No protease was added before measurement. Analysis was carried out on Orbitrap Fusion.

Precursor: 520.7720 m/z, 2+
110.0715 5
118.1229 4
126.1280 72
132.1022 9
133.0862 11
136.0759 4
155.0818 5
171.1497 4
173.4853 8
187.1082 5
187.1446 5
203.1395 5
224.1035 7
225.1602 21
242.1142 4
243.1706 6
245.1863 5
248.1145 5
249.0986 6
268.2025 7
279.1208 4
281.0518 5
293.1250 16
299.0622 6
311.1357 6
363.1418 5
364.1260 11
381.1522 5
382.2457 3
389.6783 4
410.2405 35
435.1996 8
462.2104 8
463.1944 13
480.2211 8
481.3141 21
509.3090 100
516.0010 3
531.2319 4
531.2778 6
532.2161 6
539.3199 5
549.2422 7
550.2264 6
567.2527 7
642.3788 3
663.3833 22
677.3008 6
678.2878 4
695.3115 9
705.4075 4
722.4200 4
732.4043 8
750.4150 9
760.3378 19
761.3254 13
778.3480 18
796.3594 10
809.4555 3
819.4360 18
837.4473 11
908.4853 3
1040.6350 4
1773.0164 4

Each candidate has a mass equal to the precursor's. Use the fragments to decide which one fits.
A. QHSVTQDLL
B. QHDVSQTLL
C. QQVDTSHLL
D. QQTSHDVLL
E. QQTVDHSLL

B fits best. b and y ions matched: 3 for A, 7 for B, 4 for C, 3 for D and 3 for E.

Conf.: 0.99
Fragment matches:
110.0715  H immonium
132.1022  y1
245.1863  y2
248.1145  b2-H2O
249.0986  b2-NH3
363.1418  b3-H2O
364.1260  b3-NH3
381.1522  b3
389.6783  b7-H2O++
462.2104  b4-H2O
463.1944  b4-NH3
480.2211  b4
549.2422  b5-H2O
550.2264  b5-NH3
567.2527  b5
642.3788  y6-H2O
677.3008  b6-H2O
678.2878  b6-NH3
695.3115  b6
778.3480  b7-H2O
796.3594  b7